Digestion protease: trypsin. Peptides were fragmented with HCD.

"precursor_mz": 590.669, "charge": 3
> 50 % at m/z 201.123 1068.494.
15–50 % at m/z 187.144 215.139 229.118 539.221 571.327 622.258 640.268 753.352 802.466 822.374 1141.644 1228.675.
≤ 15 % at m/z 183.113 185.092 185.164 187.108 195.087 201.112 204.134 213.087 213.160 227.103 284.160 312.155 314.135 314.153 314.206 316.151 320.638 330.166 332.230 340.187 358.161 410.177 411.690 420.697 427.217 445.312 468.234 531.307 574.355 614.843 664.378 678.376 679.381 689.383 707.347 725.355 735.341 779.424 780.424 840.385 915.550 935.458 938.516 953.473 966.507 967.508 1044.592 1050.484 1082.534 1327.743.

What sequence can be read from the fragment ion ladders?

A precursor at m/z 590.669 with charge 3+ means a neutral mass of 1768.985 Da.

The y ions, taken from the C-terminus, build up from water plus a proton (19.018):
y2 204.134: +185.116 = a gap (could be G + K, in either order)
y3 332.230: +128.096 = K
y4 445.312: +113.082 = L/I
y5 574.355: +129.043 = E
y6 689.383: +115.028 = D
y7 802.466: +113.083 = L/I
y8 915.550: +113.084 = L/I
y9 1044.592: +129.042 = E
y10 1141.644: +97.052 = P
y11 1228.675: +87.031 = S
y12 1327.743: +99.068 = V
How far from the last y ion to MH+? 442.25 = a gap of unknown composition

Reading from the N-terminal end, the b series starts at a proton (1.007):
b2 229.118: +228.111 = a gap (could be D + L/I, or E + V, or M + P, in either order)
b3 330.166: +101.048 = T

b 330.166 plus y 1327.743 differs from the neutral mass plus two protons by 113.09 = L/I

Sequence with mass gaps: [228.111 Da]TLVSPELLDELK[185.116 Da]. L stands for leucine or isoleucine, which have the same mass.

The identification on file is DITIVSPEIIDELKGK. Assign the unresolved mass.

- DI: calculated 228.111, observed 228.111
- GK: calculated 185.116, observed 185.116
The peptide's calculated mass is 1768.982 Da.

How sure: high
What each peak is: {"a2": 201.123, "internal-IT-CO": 187.144, "y10^2": 571.327, "y10": 1141.644, "internal-IT": 215.139, "b2": 229.118, "y7": 802.466, "y11": 1228.675, "b3-H2O": 312.155, "y11^2": 614.843, "y8": 915.550, "y6": 689.383, "y12": 1327.743, "internal-PE": 227.103, "internal-SP": 185.092, "internal-VSP": 284.160, "y9": 1044.592, "b3": 330.166, "y2": 204.134, "y12^2": 664.378, "internal-SPE": 314.135, "y2-NH3": 187.108, "internal-PEI": 340.187, "y3": 332.230, "internal-TIV": 314.206, "internal-IV": 213.160, "y5": 574.355, "internal-IV-CO": 185.164, "internal-IDE": 358.161, "internal-SPEI": 427.217, "y4": 445.312}